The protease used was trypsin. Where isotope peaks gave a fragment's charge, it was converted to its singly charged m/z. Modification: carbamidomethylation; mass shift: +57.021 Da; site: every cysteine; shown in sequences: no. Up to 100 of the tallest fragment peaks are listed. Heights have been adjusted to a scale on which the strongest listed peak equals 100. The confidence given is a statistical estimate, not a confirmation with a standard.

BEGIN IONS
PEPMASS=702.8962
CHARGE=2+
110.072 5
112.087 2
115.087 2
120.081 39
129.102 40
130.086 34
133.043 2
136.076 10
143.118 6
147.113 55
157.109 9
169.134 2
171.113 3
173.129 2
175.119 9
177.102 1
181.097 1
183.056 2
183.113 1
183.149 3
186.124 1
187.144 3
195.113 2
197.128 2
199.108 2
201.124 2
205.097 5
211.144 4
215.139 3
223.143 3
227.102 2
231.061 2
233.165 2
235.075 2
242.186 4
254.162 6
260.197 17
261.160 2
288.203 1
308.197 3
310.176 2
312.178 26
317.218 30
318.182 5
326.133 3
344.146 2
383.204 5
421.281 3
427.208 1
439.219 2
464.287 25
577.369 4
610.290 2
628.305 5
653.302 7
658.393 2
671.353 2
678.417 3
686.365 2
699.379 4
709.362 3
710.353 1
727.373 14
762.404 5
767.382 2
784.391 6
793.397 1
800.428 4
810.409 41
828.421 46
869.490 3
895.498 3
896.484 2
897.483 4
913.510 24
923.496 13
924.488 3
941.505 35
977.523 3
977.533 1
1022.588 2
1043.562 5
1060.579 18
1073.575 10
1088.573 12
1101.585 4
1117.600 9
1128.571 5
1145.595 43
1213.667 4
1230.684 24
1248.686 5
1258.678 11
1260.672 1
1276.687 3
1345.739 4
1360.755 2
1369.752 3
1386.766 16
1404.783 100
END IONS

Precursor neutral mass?
1403.778 Da, from (m/z − 1.00728) × 2.

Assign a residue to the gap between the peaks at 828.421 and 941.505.
It works out to 113.084, which fits leucine or isoleucine (L/I) (residue mass 113.084).

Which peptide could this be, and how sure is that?
- RPESGTVTIFGLK: confident, 99%

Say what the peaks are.
147.11	y1
260.20	y2
317.22	y3
464.29	y4
577.37	y5
678.42	y6
1022.59	y10
1248.69	y12
254.16	b2
383.20	b3
628.31	b6
727.37	b7
828.42	b8
941.51	b9
1088.57	b10
1145.60	b11
1258.68	b12
129.10	y1-18
130.09	y1-17
242.19	y2-18
1230.68	y12-18
610.29	b6-18
709.36	b7-18
710.35	b7-17
810.41	b8-18
923.50	b9-18
1128.57	b11-17
699.38	a7
800.43	a8
913.51	a9
1060.58	a10
1117.60	a11
1404.78	parent
143.12	internal-GL-28
171.11	internal-GL
173.13	internal-TV-28
177.10	internal-FG-28
183.11	internal-TV-18
187.14	internal-TI-28
197.13	internal-TI-18
199.11	internal-PE-28
201.12	internal-TV
205.10	internal-FG
215.14	internal-TI
227.10	internal-PE
233.17	internal-IF-28
261.16	internal-IF
318.18	internal-IFG
112.09	R-17 immonium
120.08	F immonium